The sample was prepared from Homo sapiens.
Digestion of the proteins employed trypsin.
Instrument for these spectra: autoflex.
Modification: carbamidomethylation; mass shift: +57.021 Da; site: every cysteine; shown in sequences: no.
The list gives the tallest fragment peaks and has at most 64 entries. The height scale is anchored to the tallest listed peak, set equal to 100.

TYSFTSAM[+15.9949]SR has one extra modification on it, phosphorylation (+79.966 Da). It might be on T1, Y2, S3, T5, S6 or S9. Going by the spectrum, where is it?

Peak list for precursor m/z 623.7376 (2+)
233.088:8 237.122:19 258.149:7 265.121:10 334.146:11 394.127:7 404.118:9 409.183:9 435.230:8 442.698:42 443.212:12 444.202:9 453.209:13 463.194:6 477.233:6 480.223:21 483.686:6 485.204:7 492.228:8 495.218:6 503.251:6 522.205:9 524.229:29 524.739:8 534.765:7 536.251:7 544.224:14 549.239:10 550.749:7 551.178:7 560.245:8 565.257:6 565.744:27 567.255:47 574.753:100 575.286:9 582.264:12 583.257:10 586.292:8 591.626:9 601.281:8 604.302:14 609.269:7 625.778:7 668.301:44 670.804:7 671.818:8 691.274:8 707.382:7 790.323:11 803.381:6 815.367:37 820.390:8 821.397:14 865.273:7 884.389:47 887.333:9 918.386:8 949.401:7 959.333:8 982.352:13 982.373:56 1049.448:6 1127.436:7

For b2 at 265.121 and y8 at 982.373, S3 gives a match and placement on Y2 gives none. Judged by b2 at 265.121 and y8 at 982.373, the fit is to S3 and not to T1. A modification at S3 accounts for y6 at 668.301 and y7 at 815.367, whereas one at T5 does not. Position of the modification: S3. Written out: TYS[+79.9663]FTSAM[+15.9949]SR.

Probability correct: 99%
Fragment ions: 409.18: y3 | 480.22: y4 | 567.26: y5 | 668.30: y6 | 815.37: y7 | 982.37: y8 | 265.12: b2 | 463.19: y4-NH3 | 549.24: y5-H2O | 604.30: y6-CH4SO | 884.39: y8-H3PO4 | 442.70: y8-H3PO4²⁺ | 1127.44: y9-H2O | 524.23: y9-H3PO4²⁺ | 334.15: b3-H3PO4 | 582.26: b5-H3PO4 | 237.12: a2 | 404.12: a3 | 574.75: p-H3PO4²⁺